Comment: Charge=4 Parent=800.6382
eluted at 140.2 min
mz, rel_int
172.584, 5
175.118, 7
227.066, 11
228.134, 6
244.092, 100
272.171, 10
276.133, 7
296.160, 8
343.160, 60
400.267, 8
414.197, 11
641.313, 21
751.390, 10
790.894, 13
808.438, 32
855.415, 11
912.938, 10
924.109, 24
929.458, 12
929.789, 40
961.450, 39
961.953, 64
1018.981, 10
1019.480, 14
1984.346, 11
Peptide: DQVAPPTINLDNPDEGC(+57.02)DLDLVAHEAKPR
How sure: probable, 90%
Modifications: carbamidomethylation on C17
Precursor mass error: -0.5 ppm
Share of listed intensity explained: 70%
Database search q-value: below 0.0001
Protein: 3-oxoacyl-[acyl-carrier-protein] synthase 2 (fabF1, G3XDA2)
Protein's organism: Pseudomonas aeruginosa
Measured neutral mass: 3198.524 Da
Peak labels:
175.118	y_1
272.171	y_2
400.267	y_3
808.438	y_7
790.894	y_14^2
855.415	y_15^2
961.450	y_17^2
244.092	b_2
343.160	b_3
414.197	b_4
227.066	b_2-NH3
228.134	int(QV)
296.160	int(PPT)
961.953	y_17^2 isotope

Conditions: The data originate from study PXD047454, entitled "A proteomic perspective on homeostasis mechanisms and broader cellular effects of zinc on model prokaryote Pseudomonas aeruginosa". Origin (species): Pseudomonas aeruginosa PAO1. The sample: material: cells; medium: M9 minimal medium; time: 16 h (mid-log phase). Peptides were produced with trypsin as the protease. MS/MS acquired on Q Exactive.